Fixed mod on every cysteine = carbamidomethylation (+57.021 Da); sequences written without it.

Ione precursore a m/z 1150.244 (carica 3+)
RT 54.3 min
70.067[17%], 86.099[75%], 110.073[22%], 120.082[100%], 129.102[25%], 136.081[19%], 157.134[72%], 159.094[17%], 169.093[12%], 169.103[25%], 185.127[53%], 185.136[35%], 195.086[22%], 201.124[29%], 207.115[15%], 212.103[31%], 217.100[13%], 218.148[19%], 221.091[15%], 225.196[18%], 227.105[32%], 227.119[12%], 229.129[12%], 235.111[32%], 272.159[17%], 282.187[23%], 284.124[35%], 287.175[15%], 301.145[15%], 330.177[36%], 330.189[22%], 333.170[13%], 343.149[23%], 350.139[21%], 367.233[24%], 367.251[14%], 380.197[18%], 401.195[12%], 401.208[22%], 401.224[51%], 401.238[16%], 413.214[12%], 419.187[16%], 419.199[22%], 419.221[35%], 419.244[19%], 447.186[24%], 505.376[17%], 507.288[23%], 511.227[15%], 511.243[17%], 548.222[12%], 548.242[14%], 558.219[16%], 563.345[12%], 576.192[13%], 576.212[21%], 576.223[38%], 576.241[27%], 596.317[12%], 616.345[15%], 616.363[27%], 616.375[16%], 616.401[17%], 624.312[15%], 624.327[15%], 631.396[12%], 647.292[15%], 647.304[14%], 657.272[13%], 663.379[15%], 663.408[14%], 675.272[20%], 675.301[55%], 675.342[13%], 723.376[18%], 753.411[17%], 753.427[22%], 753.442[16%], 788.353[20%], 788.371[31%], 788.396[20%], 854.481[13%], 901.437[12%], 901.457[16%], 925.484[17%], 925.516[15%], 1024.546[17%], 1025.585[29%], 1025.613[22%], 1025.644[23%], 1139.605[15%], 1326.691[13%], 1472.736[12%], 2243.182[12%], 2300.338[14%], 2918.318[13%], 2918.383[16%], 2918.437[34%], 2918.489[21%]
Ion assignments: {"218.148": "y2", "616.363": "y6", "753.427": "y7", "854.481": "y8", "925.516": "y9", "1139.605": "y11", "1472.736": "y13", "2243.182": "y22", "185.127": "b2", "419.221": "b4", "129.102": "y1-H2O", "201.124": "y2-NH3", "401.224": "b4-H2O", "157.134": "a2", "272.159": "int. VAT", "284.124": "int. PEG", "447.186": "int. PEGY", "675.301": "int. PEGYEV", "70.067": "imm(P)", "86.099": "imm(L/I)", "110.073": "imm(H)", "120.082": "imm(F)", "159.094": "imm(W)"}
Possible sequences:
1. ALFSLPEGYEVILGNGGSTAFWDVATHGLIDAK (90%)
Modifications: none | Elemental formula: C159H238N38O48 | Monoisotopic mass: 3447.7351 Da | Explained intensity: 35% | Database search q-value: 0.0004 | Protein: Phosphoserine aminotransferase (serC, A0ABM9GQJ6) | Protein's organism: Streptomyces globisporus | Neutral mass: 3447.710 Da

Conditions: The sample under study is from Streptomyces globisporus. Streptomyces isolates from the rhizosphere of wild medicinal plants are screened for novel bioactive compounds, with shotgun proteomics used to support discovery and characterization. Isolates were grown in ISP-4 broth for three days and their intracellular proteins were profiled. Sample details: material: mycelium; setting: rhizosphere isolate of wild medicinal plants; medium: ISP-4 broth; time: 3 days growth; extract: intracellular proteins, tryptic digest. The protease here was trypsin. The peptides were measured on TripleTOF 5600.